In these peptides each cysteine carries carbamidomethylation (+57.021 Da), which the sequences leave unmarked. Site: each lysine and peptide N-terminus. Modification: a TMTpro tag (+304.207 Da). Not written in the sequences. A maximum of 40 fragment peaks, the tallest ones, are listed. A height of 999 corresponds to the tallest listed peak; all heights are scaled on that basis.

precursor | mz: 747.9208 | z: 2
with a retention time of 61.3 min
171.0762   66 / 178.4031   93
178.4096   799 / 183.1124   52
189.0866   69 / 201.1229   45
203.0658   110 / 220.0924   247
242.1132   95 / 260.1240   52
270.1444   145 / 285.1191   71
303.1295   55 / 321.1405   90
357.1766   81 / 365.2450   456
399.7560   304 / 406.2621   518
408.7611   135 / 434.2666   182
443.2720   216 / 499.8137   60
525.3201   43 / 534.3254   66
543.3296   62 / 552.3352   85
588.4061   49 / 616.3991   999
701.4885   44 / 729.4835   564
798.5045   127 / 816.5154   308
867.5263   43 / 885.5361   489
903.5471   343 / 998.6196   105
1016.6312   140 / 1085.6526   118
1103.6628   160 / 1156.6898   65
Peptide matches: {"TPLLSSLSATSN": 0.99}
Modified residues: only the fixed ones
Mass error: +0.6 ppm
Bonds covered: 9 of 11
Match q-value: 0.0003
Residues whose order the peaks leave open: P2-L3, S11-N12
Peak annotations:
b(3) 616.3991
b(4) 729.4835
b(1) 406.2621
b(6)-18 885.5361
b(6) 903.5471
b(5) 816.5154
y(2) 220.0924
b(8) 1103.6628
b(7) 1016.6312
b(5)-18 798.5045
b(8)-18 1085.6526
y(2)-17 203.0658
b(7)-18 998.6196
internal SAT-18 242.1132
y(3) 321.1405
internal TS 189.0866
internal TS-18 171.0762
b(9)-18 1156.6898
y(3)-18 303.1295
internal LS-18 183.1124
internal SAT 260.1240
a(3) 588.4061
internal LS 201.1229
a(4) 701.4885

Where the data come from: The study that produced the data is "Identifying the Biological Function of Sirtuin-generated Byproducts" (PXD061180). Organism(s): Homo sapiens. HCT116 NP-40 lysates treated 30 min with 1 mM metabolite or water, heated 48-58 °C, soluble fraction pooled, SP3 trypsin/LysC digestion, TMTpro labelling, basic RP fractionation (12 fractions), nanoLC-MS/MS on Orbitrap Fusion Lumos, HCD MS2. Experimental condition: strain: HCT116; material: cell lysate; extract: soluble fraction after 48-58 °C heat gradient; multiplexed treatments: water control, O-acetyl-ADP-ribose, ADP-ribose, nicotinamide, NAD, AMP (1 mM each). The peptides result from digestion with trypsin. Recorded with HCD fragmentation (instrument: Orbitrap Fusion Lumos).